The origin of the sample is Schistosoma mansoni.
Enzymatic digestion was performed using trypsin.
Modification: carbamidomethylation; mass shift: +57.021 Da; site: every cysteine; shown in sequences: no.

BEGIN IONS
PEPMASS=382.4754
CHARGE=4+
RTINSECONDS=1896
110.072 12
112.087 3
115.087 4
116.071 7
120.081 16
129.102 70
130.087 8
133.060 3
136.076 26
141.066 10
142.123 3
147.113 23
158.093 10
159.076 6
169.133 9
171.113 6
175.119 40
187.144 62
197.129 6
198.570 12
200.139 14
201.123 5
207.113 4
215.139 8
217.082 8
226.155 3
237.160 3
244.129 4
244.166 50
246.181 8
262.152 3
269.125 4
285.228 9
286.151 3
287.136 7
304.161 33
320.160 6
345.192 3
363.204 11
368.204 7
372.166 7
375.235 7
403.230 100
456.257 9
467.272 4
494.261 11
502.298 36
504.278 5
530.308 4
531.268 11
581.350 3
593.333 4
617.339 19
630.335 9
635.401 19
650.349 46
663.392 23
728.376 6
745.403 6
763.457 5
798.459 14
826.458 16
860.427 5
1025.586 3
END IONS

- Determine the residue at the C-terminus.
  R, arginine.

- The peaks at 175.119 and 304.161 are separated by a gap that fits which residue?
  Subtraction gives 129.042, which matches the residue mass of glutamate (E) (129.043).

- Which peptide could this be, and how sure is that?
  AKYPNRVPVVVER, 99%

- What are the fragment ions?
  m/z 403.230: y3+
m/z 175.119: y1+
m/z 502.298: y4+
m/z 304.161: y2+
m/z 136.076: immonium Y
m/z 663.392: int. PNRVPV
m/z 200.139: b2+
m/z 363.204: b3+
m/z 531.268: int. YPNR
m/z 158.093: y1-NH3+
m/z 368.204: int. PNR
m/z 287.136: y2-NH3+
m/z 467.272: int. PNRV
m/z 345.192: b3-H2O+
m/z 286.151: y2-H2O+
m/z 1025.586: b9+
m/z 112.087: immonium R-NH3
Further peaks fit a co-eluting peptide: TLADQSFHVK [z=3] - y1+ 147.113, b2+ 215.139, y2+ 246.181, y4+ 530.308, y5+ 617.339, y6+ 745.403, y7+ 860.427